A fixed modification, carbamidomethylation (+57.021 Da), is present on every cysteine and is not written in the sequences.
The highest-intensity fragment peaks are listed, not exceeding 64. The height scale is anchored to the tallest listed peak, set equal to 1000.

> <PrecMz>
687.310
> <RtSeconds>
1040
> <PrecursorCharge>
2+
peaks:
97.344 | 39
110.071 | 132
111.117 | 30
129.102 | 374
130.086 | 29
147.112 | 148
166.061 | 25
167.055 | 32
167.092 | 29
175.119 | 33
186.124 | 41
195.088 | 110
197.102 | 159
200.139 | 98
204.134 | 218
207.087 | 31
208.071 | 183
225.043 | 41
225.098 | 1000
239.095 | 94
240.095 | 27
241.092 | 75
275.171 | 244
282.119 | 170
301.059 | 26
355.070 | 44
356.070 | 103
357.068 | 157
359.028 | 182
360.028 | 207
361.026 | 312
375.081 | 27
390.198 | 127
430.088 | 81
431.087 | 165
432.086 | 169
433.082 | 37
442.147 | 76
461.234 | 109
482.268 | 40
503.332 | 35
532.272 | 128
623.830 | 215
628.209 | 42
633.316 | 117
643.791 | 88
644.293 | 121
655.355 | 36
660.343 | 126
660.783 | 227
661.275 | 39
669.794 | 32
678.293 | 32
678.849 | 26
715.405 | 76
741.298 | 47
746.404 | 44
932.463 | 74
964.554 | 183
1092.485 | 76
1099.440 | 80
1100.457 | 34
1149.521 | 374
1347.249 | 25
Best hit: SHGCGELTAADAGK - near certain
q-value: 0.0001
Neutral mass: 1372.605 Da
Residues whose order the peaks leave open: G5-E6
Interpreted peaks:
mz,ion
110.071,Imm-H
129.102,y(1)-H2O
130.086,y(1)-NH3
147.112,y(1)
167.092,HG-CO internal
186.124,y(2)-H2O
195.088,HG internal
197.102,a(2)
204.134,y(2)
207.087,b(2)-H2O
225.098,b(2)
275.171,y(3)
282.119,b(3)
390.198,y(4)
442.147,b(4)
461.234,y(5)
532.272,y(6)
628.209,b(6)
633.316,y(7)
643.791,y(13)++
644.293,y(13)++ isotope
678.293,precursor-H2O++
741.298,b(7)
746.404,y(8)
932.463,y(10)
1092.485,y(11)
1099.440,b(11)
1149.521,y(12)

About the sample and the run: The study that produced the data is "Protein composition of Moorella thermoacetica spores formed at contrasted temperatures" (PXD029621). Sample species: Moorella thermoacetica ATCC 39073. Recorded for this sample: strain: ATCC 39073; material: spores; treatment: sporulation at 55 °C; medium: meat liver agar; extract: total spore protein extract. Digestion protease: trypsin. Fragmentation: HCD; instrument: Exactive Plus.